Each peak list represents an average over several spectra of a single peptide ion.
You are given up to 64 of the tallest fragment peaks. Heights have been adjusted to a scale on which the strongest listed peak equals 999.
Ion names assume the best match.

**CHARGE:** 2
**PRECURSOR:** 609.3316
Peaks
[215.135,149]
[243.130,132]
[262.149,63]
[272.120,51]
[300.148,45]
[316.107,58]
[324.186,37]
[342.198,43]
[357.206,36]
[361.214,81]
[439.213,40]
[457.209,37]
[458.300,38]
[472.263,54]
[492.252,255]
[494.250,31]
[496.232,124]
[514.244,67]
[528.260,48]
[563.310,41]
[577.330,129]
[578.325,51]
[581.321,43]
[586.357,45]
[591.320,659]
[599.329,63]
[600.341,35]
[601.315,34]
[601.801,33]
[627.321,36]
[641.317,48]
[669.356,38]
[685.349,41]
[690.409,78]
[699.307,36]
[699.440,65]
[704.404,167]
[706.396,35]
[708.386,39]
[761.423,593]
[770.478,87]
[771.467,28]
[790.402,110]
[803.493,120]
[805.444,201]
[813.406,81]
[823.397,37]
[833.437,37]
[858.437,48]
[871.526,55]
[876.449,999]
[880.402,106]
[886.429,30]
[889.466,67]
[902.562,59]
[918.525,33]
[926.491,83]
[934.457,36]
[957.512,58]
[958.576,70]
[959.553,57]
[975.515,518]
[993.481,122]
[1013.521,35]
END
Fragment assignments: y(2) at 262.15 | y(3) at 361.21 | y(4) at 492.25 | y(5) at 591.32 | y(6) at 704.40 | y(7) at 761.42 | y(8) at 876.45 | y(9) at 975.52 | b(2) at 243.13 | b(3) at 342.20 | b(5) at 514.24 | b(6) at 627.32 | y(8)-H2O at 858.44 | y(9)-H2O at 957.51 | b(3)-H2O at 324.19 | b(4)-H2O at 439.21 | b(5)-H2O at 496.23 | b(7)-H2O at 708.39 | a(2) at 215.14 | a(6) at 599.33 | VDG internal at 272.12 | a(6) M+1 at 600.34
Peptide call: ELVDGIVMVSR, probability 0.99
Mods: none
Molecular formula: C52H92N14O17S
Theoretical neutral mass: 1216.6486 Da
Intensity explained: 63%
Backbone bonds with an ion: 8 of 10

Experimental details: The origin of the sample is Zea mays. Method used for fragmentation: CID.